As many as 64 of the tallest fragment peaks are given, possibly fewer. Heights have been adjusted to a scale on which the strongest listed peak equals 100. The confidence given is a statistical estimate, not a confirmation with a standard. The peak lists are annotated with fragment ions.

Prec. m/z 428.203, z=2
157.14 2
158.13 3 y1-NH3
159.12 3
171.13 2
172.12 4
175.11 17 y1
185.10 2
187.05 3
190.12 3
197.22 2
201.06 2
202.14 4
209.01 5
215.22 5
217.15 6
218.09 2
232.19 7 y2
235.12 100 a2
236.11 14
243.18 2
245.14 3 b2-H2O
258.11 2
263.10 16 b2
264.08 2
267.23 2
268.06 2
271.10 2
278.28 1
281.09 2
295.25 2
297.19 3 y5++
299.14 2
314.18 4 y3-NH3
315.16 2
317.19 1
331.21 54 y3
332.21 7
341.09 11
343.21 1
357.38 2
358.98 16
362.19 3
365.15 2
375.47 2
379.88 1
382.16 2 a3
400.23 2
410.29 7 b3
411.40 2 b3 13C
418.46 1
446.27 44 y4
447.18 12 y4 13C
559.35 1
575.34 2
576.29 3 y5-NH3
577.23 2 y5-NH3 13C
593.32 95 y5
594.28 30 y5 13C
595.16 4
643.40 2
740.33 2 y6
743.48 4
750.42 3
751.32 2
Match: DFFDVGR, almost certain
PTMs: none; Explained intensity: 74%; Bonds covered: 6 of 6; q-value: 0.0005; Neutral mass: 854.391 Da; Stretches of unproven order: none

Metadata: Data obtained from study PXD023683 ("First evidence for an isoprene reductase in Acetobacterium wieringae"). Protease for the digest: trypsin. Instrument = Orbitrap Fusion Lumos; fragmentation = HCD. MS2 resolution: low (0.5 m/z tolerance).